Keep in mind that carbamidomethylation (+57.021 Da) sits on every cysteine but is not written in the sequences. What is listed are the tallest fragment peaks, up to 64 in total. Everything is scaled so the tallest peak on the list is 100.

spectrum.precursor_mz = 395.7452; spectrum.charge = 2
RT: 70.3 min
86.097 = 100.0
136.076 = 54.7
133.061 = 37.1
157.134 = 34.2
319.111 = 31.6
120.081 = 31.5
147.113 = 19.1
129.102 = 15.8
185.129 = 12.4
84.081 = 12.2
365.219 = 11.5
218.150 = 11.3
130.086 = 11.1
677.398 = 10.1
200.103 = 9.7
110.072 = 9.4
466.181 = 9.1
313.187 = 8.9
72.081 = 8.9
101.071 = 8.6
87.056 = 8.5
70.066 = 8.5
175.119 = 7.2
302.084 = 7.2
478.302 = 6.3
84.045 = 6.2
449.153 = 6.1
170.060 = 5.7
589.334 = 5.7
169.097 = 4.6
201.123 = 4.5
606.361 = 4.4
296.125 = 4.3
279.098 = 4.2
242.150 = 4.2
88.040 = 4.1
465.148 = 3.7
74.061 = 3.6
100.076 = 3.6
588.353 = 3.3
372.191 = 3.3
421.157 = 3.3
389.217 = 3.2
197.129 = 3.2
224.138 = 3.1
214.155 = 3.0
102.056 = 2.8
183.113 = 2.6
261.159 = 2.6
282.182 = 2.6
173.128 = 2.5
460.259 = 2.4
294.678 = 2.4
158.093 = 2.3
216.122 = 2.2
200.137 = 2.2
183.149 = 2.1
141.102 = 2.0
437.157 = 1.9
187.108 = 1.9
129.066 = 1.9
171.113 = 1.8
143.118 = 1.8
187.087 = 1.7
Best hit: LAQLFAK - 0.99
Formula: C38H63N9O9
Monoisotopic mass: 789.4749 Da
Error: +1.2 ppm
Matched intensity: 56%
Cleavages seen: 6 of 6
Species: Caenorhabditis elegans
Precursor neutral mass: 789.476 Da
Fragment matches:
ion	m/z
imm(L/I)	86.097
a2	157.134
imm(F)	120.081
y1	147.113
y1-H2O	129.102
b2	185.129
imm(K-NH3)	84.081
y3	365.219
y2	218.150
y1-NH3	130.086
y6	677.398
int AQ	200.103
b3	313.187
imm(Q)	101.071
y4	478.302
imm(Q-NH3)	84.045
y5-NH3	589.334
y2-NH3	201.123
y5	606.361
int QL	242.150
int QLF	389.217
int QL-CO	214.155
int LF	261.159
int AQLF	460.259
y2-H2O	200.137

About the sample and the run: The study covers Caenorhabditis elegans and Homo sapiens. The proteins had been digested by trypsin. Instrument = Q Exactive HF; fragmentation = HCD.